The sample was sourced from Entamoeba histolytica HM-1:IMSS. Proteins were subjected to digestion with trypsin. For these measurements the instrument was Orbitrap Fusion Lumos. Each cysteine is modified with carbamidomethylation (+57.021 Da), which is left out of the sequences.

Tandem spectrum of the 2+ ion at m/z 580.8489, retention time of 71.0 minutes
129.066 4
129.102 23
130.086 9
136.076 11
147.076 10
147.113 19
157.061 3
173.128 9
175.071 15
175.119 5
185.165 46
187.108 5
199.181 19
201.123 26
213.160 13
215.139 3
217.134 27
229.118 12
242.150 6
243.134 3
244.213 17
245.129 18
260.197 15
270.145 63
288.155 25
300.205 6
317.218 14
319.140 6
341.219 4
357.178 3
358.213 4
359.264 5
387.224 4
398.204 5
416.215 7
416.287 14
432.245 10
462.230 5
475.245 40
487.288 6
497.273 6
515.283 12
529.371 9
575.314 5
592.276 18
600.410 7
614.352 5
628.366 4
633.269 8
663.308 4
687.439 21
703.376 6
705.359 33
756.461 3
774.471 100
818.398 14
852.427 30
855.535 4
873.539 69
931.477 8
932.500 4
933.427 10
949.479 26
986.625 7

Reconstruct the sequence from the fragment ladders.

Precursor m/z 580.8489, charge 2+, neutral mass 1159.683 Da.

y-ion series, C-terminus onward, starting at 19.018 (water plus a proton):
y1 147.113: +128.095 = K
y2 260.197: +113.084 = L/I
y3 359.264: +99.067 = V
y4 416.287: +57.023 = G
y5 529.371: +113.084 = L/I
y6 600.410: +71.039 = A
y7 687.439: +87.029 = S
y8 774.471: +87.032 = S
y9 873.539: +99.068 = V
y10 986.625: +113.086 = L/I
From: last y ion; to: whole peptide (MH+); difference: 174.07 = perhaps S + S

Beginning at a proton (1.007), read the b ions from the N-terminus:
b2 175.071: +174.064 = perhaps S + S
b3 288.155: +113.084 = L/I
b4 387.224: +99.069 = V

That gives <gap 174.064>LVSSALGVLK; these steps do not settle the rest. L stands for leucine or isoleucine, which have the same mass.

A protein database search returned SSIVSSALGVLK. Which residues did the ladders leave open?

SS accounts for the 174.064 gap (calc. 174.064).
Calculated mass 1159.681 Da; observed 1159.683 Da.

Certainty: firm, 99%
Fragment matches: y1-H2O 129.102 | y1-NH3 130.086 | a2 147.076 | y1 147.113 | b2-H2O 157.061 | SI-CO internal 173.128 | b2 175.071 | IV-CO internal 185.165 | VS internal 187.108 | SI internal 201.123 | IV internal 213.160 | ALG internal 242.150 | y2 260.197 | b3-H2O 270.145 | b3 288.155 | ALGV internal 341.219 | y3 359.264 | b4 387.224 | y4 416.287 | y5 529.371 | y6 600.410 | y7 687.439 | y8-H2O 756.461 | y8 774.471 | y9-H2O 855.535 | y9 873.539 | y10 986.625
Likely interfering peptide: DLLDQLEASR/2 at m/z 580.30, with y1 175.119 | b2 229.118 | y4 462.230 | y5 575.314 | y6 703.376 | y7 818.398